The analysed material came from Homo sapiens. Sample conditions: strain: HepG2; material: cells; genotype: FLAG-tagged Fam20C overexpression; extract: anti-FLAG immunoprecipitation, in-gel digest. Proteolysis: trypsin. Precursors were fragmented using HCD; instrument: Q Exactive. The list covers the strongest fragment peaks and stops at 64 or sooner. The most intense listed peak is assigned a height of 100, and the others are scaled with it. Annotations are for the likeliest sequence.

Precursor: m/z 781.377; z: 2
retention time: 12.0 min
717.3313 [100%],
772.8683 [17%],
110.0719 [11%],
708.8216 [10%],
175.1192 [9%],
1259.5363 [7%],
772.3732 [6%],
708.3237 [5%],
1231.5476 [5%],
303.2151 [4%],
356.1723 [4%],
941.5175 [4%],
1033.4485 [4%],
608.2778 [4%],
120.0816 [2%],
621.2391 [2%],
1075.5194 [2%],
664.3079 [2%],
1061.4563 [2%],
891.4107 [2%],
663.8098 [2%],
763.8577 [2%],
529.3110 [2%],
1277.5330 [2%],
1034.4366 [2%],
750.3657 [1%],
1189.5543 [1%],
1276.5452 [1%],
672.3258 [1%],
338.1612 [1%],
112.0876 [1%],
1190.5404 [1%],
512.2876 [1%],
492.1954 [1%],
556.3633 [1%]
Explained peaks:
  772.8683 prec-NH3(2+)
  110.0719 imm. H
  1259.5363 b11
  772.3732 prec-H2O(2+)
  708.3237 b12(2+)
  1231.5476 a11
  303.2151 y2
  356.1723 b3
  941.5175 y8
  1033.4485 b9
  120.0816 imm. F
  621.2391 b5
  1075.5194 y9-NH3
  664.3079 y11-NH3(2+)+i
  663.8098 y11-NH3(2+)
  529.3110 y4
  1189.5543 y10-NH3
  672.3258 y11(2+)
  338.1612 b3-H2O
  112.0876 imm. R-NH3
  512.2876 y4-NH3
Best candidate: AFHNEAQVNPERK and a sodium ion in place of a proton (+21.982 Da), position not fixed by the fragments
How sure: fairly high
Other contenders: -
Protein match: T-complex protein 1 subunit alpha (TCP1, P17987)
Protein positions: 469-481
Organism: Homo sapiens
Neutral mass: 1560.739 Da